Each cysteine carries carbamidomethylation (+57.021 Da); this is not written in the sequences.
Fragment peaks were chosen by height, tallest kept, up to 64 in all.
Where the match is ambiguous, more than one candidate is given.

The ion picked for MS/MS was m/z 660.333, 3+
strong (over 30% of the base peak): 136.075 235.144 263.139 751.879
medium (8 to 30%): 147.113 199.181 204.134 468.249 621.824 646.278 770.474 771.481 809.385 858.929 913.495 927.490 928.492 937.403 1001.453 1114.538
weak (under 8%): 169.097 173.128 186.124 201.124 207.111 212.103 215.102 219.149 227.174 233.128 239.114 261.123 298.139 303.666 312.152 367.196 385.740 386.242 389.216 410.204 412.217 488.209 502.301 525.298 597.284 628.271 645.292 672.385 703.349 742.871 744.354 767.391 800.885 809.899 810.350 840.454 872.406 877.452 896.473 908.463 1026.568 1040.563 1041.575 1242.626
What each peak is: 136.075 Imm-Y; 147.113 y1; 186.124 y2-18; 204.134 y2; 215.102 VD internal; 233.128 PY-28 internal; 235.144 a2; 261.123 PY internal; 263.139 b2; 312.152 VDP internal; 367.196 y3; 389.216 PYK internal; 468.249 y4; 502.301 PYKL internal; 597.284 y5; 621.824 y10^2+; 703.349 y11^2+; 742.871 y12-18^2+; 744.354 y6; 751.879 y12^2+; 800.885 y13-17^2+; 809.385 y13^2+; 858.929 y14^2+; 872.406 y7; 908.463 y15^2+; 1001.453 y8; 1114.538 y9; 1242.626 y10
Peptide candidates:
- YVVDPYKLEQFETYGK - 0.99
Calculated mass: 1977.9724 Da | Matched intensity: 68% | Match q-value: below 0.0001 | Neutral mass: 1977.977 Da | Order taken from the database: none

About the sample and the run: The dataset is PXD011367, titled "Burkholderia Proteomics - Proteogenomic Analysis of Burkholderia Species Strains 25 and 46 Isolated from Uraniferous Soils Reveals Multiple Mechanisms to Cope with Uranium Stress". Source species: Burkholderia sp. H5.7(2011). Sample details: strain: SRS-46; genome: SAMN08567954; material: cells; treatment: untreated (no uranium); dose: 0 µM uranium; time: 1 day; medium: 4 M medium with 0.04% yeast extract. Protease used: trypsin. The peptides were measured on Q Exactive.